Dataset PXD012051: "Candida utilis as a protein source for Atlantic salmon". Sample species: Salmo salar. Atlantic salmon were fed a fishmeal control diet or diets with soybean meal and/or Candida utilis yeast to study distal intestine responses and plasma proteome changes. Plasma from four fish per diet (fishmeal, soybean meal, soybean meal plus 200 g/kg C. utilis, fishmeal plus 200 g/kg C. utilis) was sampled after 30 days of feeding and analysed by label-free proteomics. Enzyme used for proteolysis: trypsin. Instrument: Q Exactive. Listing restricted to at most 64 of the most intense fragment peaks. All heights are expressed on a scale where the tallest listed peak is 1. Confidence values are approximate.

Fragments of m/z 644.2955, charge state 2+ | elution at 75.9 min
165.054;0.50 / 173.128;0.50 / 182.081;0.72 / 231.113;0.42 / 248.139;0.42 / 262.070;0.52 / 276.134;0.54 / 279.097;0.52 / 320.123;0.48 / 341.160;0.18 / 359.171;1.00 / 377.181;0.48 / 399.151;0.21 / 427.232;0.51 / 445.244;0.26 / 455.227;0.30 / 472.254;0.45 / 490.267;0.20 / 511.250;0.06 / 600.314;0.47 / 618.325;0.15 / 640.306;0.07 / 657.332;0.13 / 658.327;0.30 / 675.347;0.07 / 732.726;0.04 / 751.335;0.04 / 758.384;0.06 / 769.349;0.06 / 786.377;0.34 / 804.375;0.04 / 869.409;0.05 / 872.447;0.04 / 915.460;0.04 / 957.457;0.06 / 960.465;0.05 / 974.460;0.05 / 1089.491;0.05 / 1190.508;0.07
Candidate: QFTIQGETSNY (prob. 99%)
Modified residues: none; Formula: C56H82N14O21; Matched intensity: 56%; Cleavages seen: 6 of 10; Protein: Fibrinogen beta chain (LOC106578170, A0A1S3NAJ7); Position in protein: 353-363; Organism: Salmo salar; Neutral mass: 1286.576 Da; Stretches of unproven order: Q1-F2, E7-N10
Labelled peaks:
165.054;0.50 "unknown" / 173.128;0.50 "unknown" / 182.081;0.72 "y1" / 231.113;0.42 "unknown" / 248.139;0.42 "a2" / 262.070;0.52 "unknown" / 276.134;0.54 "b2" / 279.097;0.52 "y2-NH3" / 320.123;0.48 "unknown" / 341.160;0.18 "unknown" / 359.171;1.00 "b3-H2O" / 377.181;0.48 "b3" / 399.151;0.21 "unknown" / 427.232;0.51 "unknown" / 445.244;0.26 "unknown" / 455.227;0.30 "unknown" / 472.254;0.45 "b4-H2O" / 490.267;0.20 "b4" / 511.250;0.06 "unknown" / 600.314;0.47 "b5-H2O" / 618.325;0.15 "b5" / 640.306;0.07 "unknown" / 657.332;0.13 "b6-H2O" / 658.327;0.30 "b6-NH3" / 675.347;0.07 "b6" / 732.726;0.04 "unknown" / 751.335;0.04 "unknown" / 758.384;0.06 "unknown" / 769.349;0.06 "unknown" / 786.377;0.34 "b7-H2O" / 804.375;0.04 "unknown" / 869.409;0.05 "unknown" / 872.447;0.04 "unknown" / 915.460;0.04 "unknown" / 957.457;0.06 "unknown" / 960.465;0.05 "unknown" / 974.460;0.05 "b9-H2O" / 1089.491;0.05 "b10-NH3" / 1190.508;0.07 "unknown"